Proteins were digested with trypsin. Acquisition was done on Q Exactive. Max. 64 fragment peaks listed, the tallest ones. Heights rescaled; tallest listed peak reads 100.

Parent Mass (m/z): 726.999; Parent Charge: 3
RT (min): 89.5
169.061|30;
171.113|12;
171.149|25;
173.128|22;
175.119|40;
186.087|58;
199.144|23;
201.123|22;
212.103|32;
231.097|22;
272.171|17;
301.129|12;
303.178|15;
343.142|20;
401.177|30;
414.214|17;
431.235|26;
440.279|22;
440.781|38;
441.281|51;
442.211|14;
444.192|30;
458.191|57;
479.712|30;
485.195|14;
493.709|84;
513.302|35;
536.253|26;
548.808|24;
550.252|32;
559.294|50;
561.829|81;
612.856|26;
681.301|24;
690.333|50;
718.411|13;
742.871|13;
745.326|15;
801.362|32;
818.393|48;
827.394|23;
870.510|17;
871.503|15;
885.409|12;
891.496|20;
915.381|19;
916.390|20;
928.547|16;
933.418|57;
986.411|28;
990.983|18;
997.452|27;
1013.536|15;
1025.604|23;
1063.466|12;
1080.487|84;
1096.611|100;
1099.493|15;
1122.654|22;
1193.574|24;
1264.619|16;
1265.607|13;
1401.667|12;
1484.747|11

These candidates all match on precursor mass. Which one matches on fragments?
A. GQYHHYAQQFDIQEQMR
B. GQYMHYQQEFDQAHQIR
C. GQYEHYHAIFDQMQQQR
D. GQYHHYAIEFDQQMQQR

Choose C, GQYEHYHAIFDQMQQQR.

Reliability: 0.99
Ions assigned: 169.061 = b2-NH3 | 175.119 = y1 | 186.087 = b2 | 301.129 = internal HY | 303.178 = y2 | 431.235 = y3 | 458.191 = b7++ | 485.195 = b8-NH3++ | 493.709 = b8++ | 550.252 = b9++ | 559.294 = y4 | 681.301 = b11++ | 690.333 = y5 | 745.326 = b12++ | 801.362 = y6-NH3 | 818.393 = y6 | 915.381 = b7 | 916.390 = y7-NH3 | 933.418 = y7 | 986.411 = b8 | 997.452 = y15++ | 1063.466 = y8-NH3 | 1080.487 = y8 | 1099.493 = b9 | 1193.574 = y9 | 1264.619 = y10 | 1401.667 = y11